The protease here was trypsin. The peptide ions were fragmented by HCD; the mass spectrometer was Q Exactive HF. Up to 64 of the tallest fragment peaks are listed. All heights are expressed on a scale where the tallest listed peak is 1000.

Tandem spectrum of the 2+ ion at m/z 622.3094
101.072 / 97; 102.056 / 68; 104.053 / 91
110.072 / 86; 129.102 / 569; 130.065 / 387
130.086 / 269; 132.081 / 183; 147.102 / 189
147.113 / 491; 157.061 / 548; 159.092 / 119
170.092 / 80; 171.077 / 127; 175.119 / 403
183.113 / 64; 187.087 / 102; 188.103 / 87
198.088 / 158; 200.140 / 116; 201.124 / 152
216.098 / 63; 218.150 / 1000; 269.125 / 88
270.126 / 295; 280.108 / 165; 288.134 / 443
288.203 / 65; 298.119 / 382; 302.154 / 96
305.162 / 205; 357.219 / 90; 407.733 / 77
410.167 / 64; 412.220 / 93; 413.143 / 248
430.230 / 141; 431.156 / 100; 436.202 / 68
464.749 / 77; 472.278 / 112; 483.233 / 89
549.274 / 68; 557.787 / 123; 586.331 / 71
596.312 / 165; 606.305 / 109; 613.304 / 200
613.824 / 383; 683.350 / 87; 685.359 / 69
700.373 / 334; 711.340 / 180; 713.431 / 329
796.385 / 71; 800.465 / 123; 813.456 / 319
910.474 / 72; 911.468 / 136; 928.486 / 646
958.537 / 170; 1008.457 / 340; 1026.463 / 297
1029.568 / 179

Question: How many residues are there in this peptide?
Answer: A total of 10 residues.

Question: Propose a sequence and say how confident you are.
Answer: EWDINRPDAK
ID confidence: 0.99

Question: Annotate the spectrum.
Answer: a1 = 102.06, y1-H2O = 129.10, y1-NH3 = 130.09, y1 = 147.11, imm. W = 159.09, y2-H2O = 200.14, y2-NH3 = 201.12, y2 = 218.15, a2 = 288.13, b2-H2O = 298.12, y4-H2O = 412.22, b3-H2O = 413.14, y4 = 430.23, b3 = 431.16, y8^2 = 464.75, int(NRPD) = 483.23, y9-NH3^2 = 549.27, y9^2 = 557.79, y5 = 586.33, precursor-H2O^2 = 613.30, y6-NH3 = 683.35, y6 = 700.37, y7 = 813.46, y8-H2O = 910.47, y8 = 928.49, b8-H2O = 1008.46, b8 = 1026.46

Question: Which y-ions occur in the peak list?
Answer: y1, y2, y4, y5, y6, y7, y8 and y9.